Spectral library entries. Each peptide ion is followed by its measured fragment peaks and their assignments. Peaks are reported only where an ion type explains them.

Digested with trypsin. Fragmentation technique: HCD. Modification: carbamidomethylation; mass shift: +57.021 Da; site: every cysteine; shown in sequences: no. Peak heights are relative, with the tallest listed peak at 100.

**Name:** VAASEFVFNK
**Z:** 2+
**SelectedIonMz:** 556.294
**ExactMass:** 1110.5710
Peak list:
143.081   3 "internal AA", 143.118   68 "a2", 147.113   14 "y1", 159.076   8 "internal AS", 171.113   100 "b2", 199.072   3 "internal SE-H2O", 217.082   11 "internal SE", 219.149   7 "internal FV-CO",
242.149   12 "b3", 244.129   8 "y2-NH3", 247.144   9 "internal FV", 261.156   29 "y2", 262.118   6 "internal FN", 270.108   9 "internal ASE-H2O", 277.119   8 "internal EF", 288.120   8 "internal ASE",
346.140   3 "internal SEF-H2O", 364.149   19 "internal SEF", 391.197   7 "y3-NH3", 394.215   3 "internal FVF", 408.224   67 "y3", 462.240   3 "y8-H2O++", 507.294   23 "y4", 587.283   6 "b6-H2O",
605.294   7 "b6", 637.331   2 "y5-NH3", 654.362   26 "y5", 783.405   16 "y6", 870.437   36 "y7", 923.458   3 "y8-H2O", 941.472   55 "y8", 995.485   3 "y9-NH3",
1012.513   35 "y9"
Conf.: secure, 99%

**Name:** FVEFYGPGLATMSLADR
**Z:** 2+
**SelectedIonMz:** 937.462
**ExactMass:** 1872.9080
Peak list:
155.081   3 "internal GP", 175.119   13 "y1", 212.103   2 "internal GPG", 219.149   35 "a2", 229.117   6 "internal VE", 247.144   34 "b2", 249.123   6 "internal EF-CO", 259.107   2 "internal EF-H2O",
268.165   3 "internal PGL", 272.160   2 "internal SLA", 277.118   8 "internal EF", 283.143   7 "internal FY-CO", 290.146   3 "y2", 311.139   6 "internal FY", 339.202   2 "internal PGLA", 343.197   1 "internal GLAT",
358.177   2 "b3-H2O", 361.183   5 "y3", 368.161   3 "internal FYG", 376.187   34 "b3", 422.168   4 "internal EFY-H2O", 440.178   4 "internal EFY", 474.267   4 "y4", 495.261   5 "a4",
497.206   2 "internal EFYG", 523.255   8 "b4", 561.299   7 "y5", 566.294   7 "y11++", 594.806   2 "y12++", 595.310   3 "y12++ isotope", 676.335   2 "y13++", 692.341   8 "y6",
793.385   17 "y7", 846.413   1 "y8-H2O", 864.425   31 "y8", 928.458   1 "prec-H2O++", 977.509   9 "y9", 1034.532   9 "y10", 1131.582   62 "y11", 1188.604   100 "y12",
1351.669   40 "y13", 1498.735   14 "y14", 1627.786   11 "y15"
Conf.: secure, 99%

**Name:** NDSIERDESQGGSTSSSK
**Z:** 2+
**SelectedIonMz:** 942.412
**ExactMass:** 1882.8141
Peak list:
147.112   9 "y1", 230.077   13 "b2", 234.143   36 "y2", 299.097   9 "b3-H2O", 321.175   30 "y3", 408.208   32 "y4", 509.254   16 "y5", 596.288   12 "y6",
710.328   43 "y8", 827.881   70 "y16++", 830.365   12 "b7", 925.425   34 "y10", 933.411   56 "prec-H2O++", 933.907   100 "prec-NH3++", 959.406   14 "b8", 1174.511   13 "b10"
Conf.: secure, 99%

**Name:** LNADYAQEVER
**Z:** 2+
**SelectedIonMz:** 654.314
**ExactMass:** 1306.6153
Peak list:
158.092   6 "y1-NH3", 175.119   37 "y1", 186.087   15 "internal NA", 200.139   5 "a2", 211.106   9 "b2-NH3", 228.133   62 "b2", 282.144   4 "b3-NH3", 301.115   8 "internal NAD",
304.160   8 "y2", 350.133   4 "internal ADY", 397.171   8 "b4-NH3", 403.228   15 "y3", 414.195   6 "b4", 532.272   27 "y4", 643.304   16 "y5-NH3", 660.326   29 "y5",
731.367   94 "y6", 894.429   85 "y7", 1009.453   56 "y8", 1080.492   100 "y9", 1194.536   23 "y10"
Conf.: secure, 99%